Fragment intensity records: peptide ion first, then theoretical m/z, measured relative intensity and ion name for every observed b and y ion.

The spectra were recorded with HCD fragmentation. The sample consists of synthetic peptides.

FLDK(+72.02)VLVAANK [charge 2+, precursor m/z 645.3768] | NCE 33
147.1128(42) "y1"
261.1557(73) "y2"
261.1598(73) "b2"
332.1928(31) "y3"
376.1867(19) "b3"
403.2299(81) "y4"
502.2984(59) "y5"
576.3028(24) "b4"
615.3824(94) "y6"
675.3712(9) "b5"
714.4509(74) "y7"
788.4553(8) "b6"
914.5670(17) "y8"
1029.5939(100) "y9"
1029.5979(100) "b9"
1142.6780(8) "y10"

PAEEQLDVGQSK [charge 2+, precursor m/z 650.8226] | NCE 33
147.1128(100) "y1"
169.0972(60) "b2"
234.1448(29) "y2"
298.1397(42) "b3"
419.2249(31) "y4"
427.1823(56) "b4"
518.2933(25) "y5"
555.2409(17) "b5"
633.3203(32) "y6"
746.4043(24) "y7"
783.3519(15) "b7"
874.4629(14) "y8"
939.4418(7) "b9"
1003.5055(22) "y9"
1132.5481(27) "y10"
1203.5852(29) "y11"

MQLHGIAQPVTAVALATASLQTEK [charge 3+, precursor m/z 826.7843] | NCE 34
147.1128(15) "y1"
260.1064(5) "b2"
276.1554(5) "y2"
377.2031(24) "y3"
439.2349(2) "y8^2"
440.2289(6) "b8^2"
474.7535(3) "y9^2"
488.7553(17) "b9^2"
505.2617(19) "y4"
510.2493(5) "b4"
538.2895(8) "b10^2"
567.2708(6) "b5"
588.8134(22) "b11^2"
618.3457(15) "y5"
624.3319(19) "b12^2"
673.8661(9) "b13^2"
680.3549(17) "b6"
705.3777(30) "y6"
709.3846(6) "b14^2"
751.3920(21) "b7"
776.4149(24) "y7"
877.4625(45) "y8"
879.4506(100) "b8"
948.4996(50) "y9"
1061.5837(23) "y10"
1075.5717(12) "b10"
1132.6208(26) "y11"
1176.6194(5) "b11"
1231.6892(6) "y12"
1247.6565(15) "b12"
1302.7263(6) "y13"
1346.7250(6) "b13"
1403.7740(4) "y14"
1417.7621(6) "b14"

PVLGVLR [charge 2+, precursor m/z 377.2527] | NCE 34
175.1190(39) "y1"
197.1284(34) "b2"
288.2030(5) "y2"
387.2714(3) "y3"
444.2929(38) "y4"
557.3770(100) "y5"
656.4454(42) "y6"

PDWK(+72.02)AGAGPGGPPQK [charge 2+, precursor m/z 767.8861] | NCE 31
147.1128(100) "y1"
213.0870(40) "b2"
275.1714(22) "y2"
372.2242(14) "y3"
399.1663(38) "b3"
404.7192(10) "y9^2"
469.2769(69) "y4"
526.2984(10) "y5"
583.3198(10) "y6"
599.2824(24) "b4"
670.3195(80) "b5"
680.3726(57) "y7"
727.3409(25) "b6"
737.3940(76) "y8"
808.4312(42) "y9"
865.4526(56) "y10"
936.4897(75) "y11"
1066.4952(4) "b11"
1136.6058(91) "y12"